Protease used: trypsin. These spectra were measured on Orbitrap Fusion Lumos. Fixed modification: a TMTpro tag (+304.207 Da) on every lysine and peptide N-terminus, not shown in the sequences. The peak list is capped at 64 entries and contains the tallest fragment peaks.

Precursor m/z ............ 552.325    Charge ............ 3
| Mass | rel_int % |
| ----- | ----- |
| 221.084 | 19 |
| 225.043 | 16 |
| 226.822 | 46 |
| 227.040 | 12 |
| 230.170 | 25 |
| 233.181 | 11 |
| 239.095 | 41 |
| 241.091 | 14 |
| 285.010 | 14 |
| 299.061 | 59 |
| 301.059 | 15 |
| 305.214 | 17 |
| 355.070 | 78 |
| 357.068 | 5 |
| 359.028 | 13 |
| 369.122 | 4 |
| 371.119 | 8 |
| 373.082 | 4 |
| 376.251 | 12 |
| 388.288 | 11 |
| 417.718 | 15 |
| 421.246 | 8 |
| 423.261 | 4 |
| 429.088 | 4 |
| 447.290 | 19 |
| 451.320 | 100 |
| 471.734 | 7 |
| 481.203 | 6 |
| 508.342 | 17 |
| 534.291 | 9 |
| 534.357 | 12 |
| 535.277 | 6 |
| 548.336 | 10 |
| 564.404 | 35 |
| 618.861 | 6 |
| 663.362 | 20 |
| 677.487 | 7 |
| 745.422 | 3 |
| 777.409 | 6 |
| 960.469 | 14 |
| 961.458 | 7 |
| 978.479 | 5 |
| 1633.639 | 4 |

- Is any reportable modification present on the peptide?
  None.

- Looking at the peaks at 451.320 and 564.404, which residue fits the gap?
  The residue matching the gap of 113.084 is leucine or isoleucine (L/I), residue mass 113.084.

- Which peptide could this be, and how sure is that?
  AATDNGGSLIK (prob. 99%)

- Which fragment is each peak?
  - 305.214: intact tag
- 376.251: b1
- 447.290: b2
- 451.320: y1
- 548.336: b3
- 564.404: y2
- 663.362: b4
- 677.487: y3
- 777.409: b5
- 960.469: b8-H2O
- 961.458: b8-NH3
- 978.479: b8

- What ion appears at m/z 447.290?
  The ion b2 accounts for m/z 447.290: the first 2 residues (AA), charge 1+.

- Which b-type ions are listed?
  b1, b2, b3, b4, b5 and b8.